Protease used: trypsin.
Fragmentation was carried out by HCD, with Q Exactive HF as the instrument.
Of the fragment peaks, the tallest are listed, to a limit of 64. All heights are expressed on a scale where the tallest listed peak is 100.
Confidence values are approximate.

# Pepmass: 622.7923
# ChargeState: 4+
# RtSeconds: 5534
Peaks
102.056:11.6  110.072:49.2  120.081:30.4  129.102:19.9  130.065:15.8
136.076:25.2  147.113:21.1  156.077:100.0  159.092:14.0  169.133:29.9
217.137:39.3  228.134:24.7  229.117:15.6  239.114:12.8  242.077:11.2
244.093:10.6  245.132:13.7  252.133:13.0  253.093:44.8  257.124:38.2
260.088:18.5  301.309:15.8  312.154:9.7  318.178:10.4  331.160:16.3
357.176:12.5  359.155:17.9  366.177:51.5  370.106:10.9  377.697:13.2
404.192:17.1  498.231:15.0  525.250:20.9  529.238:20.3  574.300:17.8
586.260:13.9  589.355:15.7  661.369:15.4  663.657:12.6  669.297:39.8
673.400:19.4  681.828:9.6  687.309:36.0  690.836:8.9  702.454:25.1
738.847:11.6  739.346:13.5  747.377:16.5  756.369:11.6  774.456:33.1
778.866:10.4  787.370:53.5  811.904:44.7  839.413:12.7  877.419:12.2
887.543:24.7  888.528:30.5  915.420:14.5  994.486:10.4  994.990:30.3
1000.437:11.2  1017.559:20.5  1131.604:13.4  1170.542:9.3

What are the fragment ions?
ion	m/z
y1+	156.077
y13++	787.370
b3+	366.177
Imm-H	110.072
b2+	253.093
b6-H2O+	669.297
y2+	257.124
b6+	687.309
Imm-F	120.081
Imm-Y	136.076
y13+++	525.250
b4+	529.238
y5+	574.300
y3+	404.192
int(LD)	229.117
b8+	915.420
Imm-W	159.092
b5+	586.260
y12++ 13C	739.346
y2-H2O+	239.114
y12++	738.847
Imm-E	102.056
y13-NH3++	778.866
y11++	681.828

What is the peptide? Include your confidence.
DHLYGTLDPNTREWTDGLFTH
Assignment confidence: almost certain